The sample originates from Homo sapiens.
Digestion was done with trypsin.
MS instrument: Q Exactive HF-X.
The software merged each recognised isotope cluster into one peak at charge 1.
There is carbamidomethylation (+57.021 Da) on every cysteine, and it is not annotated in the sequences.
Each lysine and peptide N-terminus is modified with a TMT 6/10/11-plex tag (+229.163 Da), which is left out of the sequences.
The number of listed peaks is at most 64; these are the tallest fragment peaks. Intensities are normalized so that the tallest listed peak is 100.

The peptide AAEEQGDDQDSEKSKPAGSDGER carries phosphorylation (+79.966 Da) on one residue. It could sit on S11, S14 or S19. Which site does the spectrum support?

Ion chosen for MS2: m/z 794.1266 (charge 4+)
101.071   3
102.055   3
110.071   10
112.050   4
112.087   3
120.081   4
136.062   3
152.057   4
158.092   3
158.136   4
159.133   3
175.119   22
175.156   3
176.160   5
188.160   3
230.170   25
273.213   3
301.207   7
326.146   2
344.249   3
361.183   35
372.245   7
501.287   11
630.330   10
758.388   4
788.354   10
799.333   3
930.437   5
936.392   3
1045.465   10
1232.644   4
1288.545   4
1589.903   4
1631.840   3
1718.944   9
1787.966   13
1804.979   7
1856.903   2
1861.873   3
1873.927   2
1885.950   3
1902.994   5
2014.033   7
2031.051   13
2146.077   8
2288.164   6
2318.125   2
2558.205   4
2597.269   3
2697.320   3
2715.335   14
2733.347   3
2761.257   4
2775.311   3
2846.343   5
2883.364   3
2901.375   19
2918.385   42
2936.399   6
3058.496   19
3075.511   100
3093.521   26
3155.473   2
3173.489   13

y10 at 1232.644, y11 at 1589.903 and y12 at 1718.944 will fit S11 but will not fit S14. S11 accounts for y8 at 788.354, y11 at 1589.903 and y12 at 1718.944, which S19 cannot do. Answer: S11 (AAEEQGDDQDS[Phospho]EKSKPAGSDGER).

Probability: 0.99
Fragment assignments:
101.071 → imm Q
102.055 → imm E
112.087 → imm R-NH3
158.092 → y1-NH3
175.119 → y1
230.170 → intact tag
273.213 → a1
301.207 → b1
344.249 → a2
361.183 → y3
372.245 → b2
501.287 → b3
630.330 → b4
758.388 → b5
788.354 → y8
930.437 → b7
1045.465 → b8
1232.644 → y10
1288.545 → b10
1589.903 → y11
1718.944 → y12
1787.966 → y13-H3PO4
1885.950 → y13
1902.994 → y14-H3PO4
2031.051 → y15-H3PO4
2146.077 → y16-H3PO4
2288.164 → b15-H3PO4
2318.125 → y18-H3PO4
2715.335 → b20-H3PO4
2775.311 → y22-H3PO4
2901.375 → b22-H3PO4
3173.489 → prec